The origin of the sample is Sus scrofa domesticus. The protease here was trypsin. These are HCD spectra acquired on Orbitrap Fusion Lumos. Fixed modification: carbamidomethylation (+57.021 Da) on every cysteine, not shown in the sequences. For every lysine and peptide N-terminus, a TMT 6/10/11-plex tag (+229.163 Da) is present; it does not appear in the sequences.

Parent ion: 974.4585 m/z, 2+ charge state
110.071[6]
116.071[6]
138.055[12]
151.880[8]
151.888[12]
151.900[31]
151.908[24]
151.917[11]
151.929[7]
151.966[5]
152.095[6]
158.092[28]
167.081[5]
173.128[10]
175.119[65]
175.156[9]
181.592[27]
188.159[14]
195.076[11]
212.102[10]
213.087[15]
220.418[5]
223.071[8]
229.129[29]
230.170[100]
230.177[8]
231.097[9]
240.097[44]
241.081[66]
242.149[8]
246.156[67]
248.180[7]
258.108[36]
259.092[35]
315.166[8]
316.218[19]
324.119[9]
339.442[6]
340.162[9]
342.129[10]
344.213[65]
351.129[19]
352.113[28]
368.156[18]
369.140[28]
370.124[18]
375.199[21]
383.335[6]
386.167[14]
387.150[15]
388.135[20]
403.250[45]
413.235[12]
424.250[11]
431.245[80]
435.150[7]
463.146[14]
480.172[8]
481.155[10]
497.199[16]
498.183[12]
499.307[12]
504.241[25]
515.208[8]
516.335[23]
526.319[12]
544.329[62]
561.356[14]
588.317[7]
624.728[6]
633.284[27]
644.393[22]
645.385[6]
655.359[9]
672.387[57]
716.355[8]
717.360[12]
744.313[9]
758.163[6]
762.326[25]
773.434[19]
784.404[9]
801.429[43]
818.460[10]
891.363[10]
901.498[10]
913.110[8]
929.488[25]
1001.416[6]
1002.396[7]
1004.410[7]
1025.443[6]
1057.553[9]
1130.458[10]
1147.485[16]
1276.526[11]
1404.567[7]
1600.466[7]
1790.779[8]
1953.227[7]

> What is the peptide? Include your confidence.
NSLQEQQEEEEEAR [almost certain]

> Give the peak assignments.
| m/z | ion |
|---|---|
| 175.119 | y1 |
| 246.156 | y2 |
| 375.199 | y3 |
| 504.241 | y4 |
| 633.284 | y5 |
| 762.326 | y6 |
| 891.363 | y7 |
| 1147.485 | y9 |
| 1276.526 | y10 |
| 344.213 | b1 |
| 431.245 | b2 |
| 544.329 | b3 |
| 672.387 | b4 |
| 801.429 | b5 |
| 929.488 | b6 |
| 1057.553 | b7 |
| 158.092 | y1-NH3 |
| 229.129 | y2-NH3 |
| 744.313 | y6-H2O |
| 1001.416 | y8-H2O |
| 1002.396 | y8-NH3 |
| 1130.458 | y9-NH3 |
| 413.235 | b2-H2O |
| 526.319 | b3-H2O |
| 655.359 | b4-NH3 |
| 784.404 | b5-NH3 |
| 316.218 | a1 |
| 403.250 | a2 |
| 516.335 | a3 |
| 644.393 | a4 |
| 773.434 | a5 |
| 901.498 | a6 |
| 231.097 | internal EE-CO |
| 240.097 | internal QE-H2O |
| 241.081 | internal EE-H2O |
| 242.149 | internal LQ |
| 258.108 | internal QE |
| 259.092 | internal EE |
| 368.156 | internal QEQ-H2O |
| 369.140 | internal QEE-H2O |
| 370.124 | internal EEE-H2O |
| 386.167 | internal QEQ |
| 387.150 | internal QEE |
| 388.135 | internal EEE |
| 515.208 | internal EQQE |
| 230.170 | tag ion |

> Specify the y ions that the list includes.
y1, y2, y3, y4, y5, y6, y7, y9 and y10.

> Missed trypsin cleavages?
None were missed.

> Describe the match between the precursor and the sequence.
With a calculated m/z of 974.4583, the error comes to +0.2 ppm.